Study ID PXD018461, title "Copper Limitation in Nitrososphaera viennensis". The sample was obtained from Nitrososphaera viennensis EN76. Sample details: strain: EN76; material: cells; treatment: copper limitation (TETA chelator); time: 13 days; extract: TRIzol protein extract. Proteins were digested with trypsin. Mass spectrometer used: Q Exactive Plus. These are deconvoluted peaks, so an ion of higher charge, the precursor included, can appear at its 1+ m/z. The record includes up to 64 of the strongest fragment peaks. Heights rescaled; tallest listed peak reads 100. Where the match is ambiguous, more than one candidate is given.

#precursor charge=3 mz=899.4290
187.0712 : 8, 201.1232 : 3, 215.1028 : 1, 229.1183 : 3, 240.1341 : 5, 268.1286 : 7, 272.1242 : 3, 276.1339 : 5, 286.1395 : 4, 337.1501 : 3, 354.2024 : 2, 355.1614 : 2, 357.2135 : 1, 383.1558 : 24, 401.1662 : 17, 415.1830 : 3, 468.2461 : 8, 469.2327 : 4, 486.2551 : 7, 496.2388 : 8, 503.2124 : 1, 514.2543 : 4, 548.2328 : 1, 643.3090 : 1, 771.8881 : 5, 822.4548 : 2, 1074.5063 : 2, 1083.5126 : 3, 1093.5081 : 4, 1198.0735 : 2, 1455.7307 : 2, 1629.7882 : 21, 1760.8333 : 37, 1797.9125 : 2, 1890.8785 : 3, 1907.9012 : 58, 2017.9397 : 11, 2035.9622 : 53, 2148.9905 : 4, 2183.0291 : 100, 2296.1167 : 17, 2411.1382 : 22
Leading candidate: EGVDIFQFMSSSSSSERPTQHIAR, probable
Molecular formula: C114H178N34O40S
Backbone bonds with an ion: 11 of 23
From protein: Ornithine cyclodeaminase (NVIE_014030, A0A060HJE4)
Observed mass: 2695.265 Da
Order taken from the database: E1-G2, S12-R17, P18-R24
Ions assigned: 187.0712 -> b2 | 201.1232 -> DI-CO internal | 215.1028 -> VD internal | 229.1183 -> DI internal | 268.1286 -> b3-H2O | 272.1242 -> GVD internal | 276.1339 -> FQ internal | 286.1395 -> b3 | 354.2024 -> y6-H2O^2 | 383.1558 -> b4-H2O | 401.1662 -> b4 | 486.2551 -> a5 | 496.2388 -> b5-H2O | 514.2543 -> b5 | 643.3090 -> b6-H2O | 771.8881 -> y14^2 | 822.4548 -> y7 | 1083.5126 -> y19-NH3^2 | 1455.7307 -> y13 | 1629.7882 -> y15 | 1760.8333 -> y16 | 1890.8785 -> y17-NH3 | 1907.9012 -> y17 | 2017.9397 -> y18-H2O | 2035.9622 -> y18 | 2183.0291 -> y19 | 2296.1167 -> y20 | 2411.1382 -> y21